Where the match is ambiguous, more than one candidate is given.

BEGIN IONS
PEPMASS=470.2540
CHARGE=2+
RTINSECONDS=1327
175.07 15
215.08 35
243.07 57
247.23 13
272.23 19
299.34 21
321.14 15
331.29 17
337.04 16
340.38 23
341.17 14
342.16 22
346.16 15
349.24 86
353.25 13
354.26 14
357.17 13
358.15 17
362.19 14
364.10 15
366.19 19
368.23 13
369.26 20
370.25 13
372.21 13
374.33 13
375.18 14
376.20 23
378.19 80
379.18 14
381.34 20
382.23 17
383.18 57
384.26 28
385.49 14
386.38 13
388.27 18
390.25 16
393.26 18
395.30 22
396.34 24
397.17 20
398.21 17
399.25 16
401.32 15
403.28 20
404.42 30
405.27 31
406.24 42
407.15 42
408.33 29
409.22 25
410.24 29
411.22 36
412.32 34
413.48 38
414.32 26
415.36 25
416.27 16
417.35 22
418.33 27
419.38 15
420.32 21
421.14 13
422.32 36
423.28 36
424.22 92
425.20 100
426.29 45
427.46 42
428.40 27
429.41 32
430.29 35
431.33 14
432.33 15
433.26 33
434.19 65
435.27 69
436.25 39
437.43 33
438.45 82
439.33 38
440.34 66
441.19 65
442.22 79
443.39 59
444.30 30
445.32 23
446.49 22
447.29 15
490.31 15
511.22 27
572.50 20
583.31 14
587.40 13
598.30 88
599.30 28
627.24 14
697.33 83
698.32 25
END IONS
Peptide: LEVSQHAR
Match probability: 98%
Also possible: -
Precursor error: +0.1 ppm; Explained intensity: 17%; Backbone bonds with an ion: 5 of 7; Neutral mass: 938.493 Da; Order taken from the database: L1-E2, H6-A7
Fragment assignments:
mz,ion
175.07,y1
215.08,a2
243.07,b2
342.16,b3
349.24,y6(2+)
383.18,y3
511.22,y4
598.30,y5
599.30,y5 M+1
697.33,y6
698.32,y6 M+1

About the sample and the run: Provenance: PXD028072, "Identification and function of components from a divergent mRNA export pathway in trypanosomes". Species: Trypanosoma cruzi Dm28c. Recorded for this sample: strain: Dm28c; treatment: pull-down bait TcSub2. The peptides come from proteins digested with trypsin. What were the spectra measured on? LTQ Orbitrap XL ETD. Fragments were measured at unit resolution, so match them within 0.5 m/z.